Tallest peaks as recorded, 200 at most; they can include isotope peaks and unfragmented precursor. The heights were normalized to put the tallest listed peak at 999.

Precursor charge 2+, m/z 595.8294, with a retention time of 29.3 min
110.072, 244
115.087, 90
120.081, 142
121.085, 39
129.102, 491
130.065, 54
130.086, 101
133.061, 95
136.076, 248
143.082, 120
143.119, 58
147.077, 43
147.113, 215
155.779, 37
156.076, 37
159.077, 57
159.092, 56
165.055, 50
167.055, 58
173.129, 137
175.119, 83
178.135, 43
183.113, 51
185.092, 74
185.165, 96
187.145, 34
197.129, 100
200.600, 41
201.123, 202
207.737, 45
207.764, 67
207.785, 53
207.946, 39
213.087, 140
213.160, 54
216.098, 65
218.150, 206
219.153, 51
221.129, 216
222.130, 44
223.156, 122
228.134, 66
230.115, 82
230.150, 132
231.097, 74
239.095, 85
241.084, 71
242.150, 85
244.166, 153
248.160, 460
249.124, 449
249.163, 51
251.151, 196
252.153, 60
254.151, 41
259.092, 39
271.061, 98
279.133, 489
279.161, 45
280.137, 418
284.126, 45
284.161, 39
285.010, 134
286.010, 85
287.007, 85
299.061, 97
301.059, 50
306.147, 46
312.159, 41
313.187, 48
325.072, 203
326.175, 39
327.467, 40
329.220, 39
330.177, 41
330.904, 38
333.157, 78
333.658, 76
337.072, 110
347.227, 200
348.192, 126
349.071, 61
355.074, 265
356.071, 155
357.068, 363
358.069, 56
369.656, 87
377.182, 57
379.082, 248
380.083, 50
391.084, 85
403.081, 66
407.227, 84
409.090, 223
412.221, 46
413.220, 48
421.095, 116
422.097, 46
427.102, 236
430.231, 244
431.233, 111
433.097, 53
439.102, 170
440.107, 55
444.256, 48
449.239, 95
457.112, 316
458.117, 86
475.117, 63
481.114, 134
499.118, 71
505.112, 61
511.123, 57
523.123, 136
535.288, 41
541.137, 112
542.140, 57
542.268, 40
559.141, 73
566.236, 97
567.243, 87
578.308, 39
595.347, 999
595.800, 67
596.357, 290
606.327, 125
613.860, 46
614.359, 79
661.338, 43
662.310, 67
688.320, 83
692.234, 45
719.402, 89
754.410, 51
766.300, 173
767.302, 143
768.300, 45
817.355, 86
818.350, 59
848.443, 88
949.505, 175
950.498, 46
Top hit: AAVTELAQYPK
Conf.: fairly confident, 90%
Alternative assignments: none
Chemical formula: C54H87N13O17 | Precursor mass error: +8.4 ppm | Share of listed intensity explained: 13% | Protein match: Presequence protease, mitochondrial (BJF96_g1288, A0A2J8DGR9) | Protein's organism: Verticillium dahliae | Observed mass: 1189.644 Da
Labelled peaks: 115.09 a2 | 129.10 y1-H2O | 130.09 y1-NH3 | 136.08 imm. Y | 143.08 b2 | 147.11 y1 | 242.15 b3 | 244.17 y2 | 407.23 y3 | 535.29 y4 | 606.33 y5 | 719.40 y6 | 848.44 y7 | 949.51 y8

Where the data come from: Proteins were subjected to digestion with trypsin. For these measurements the instrument was Q Exactive and fragmentation was done by HCD.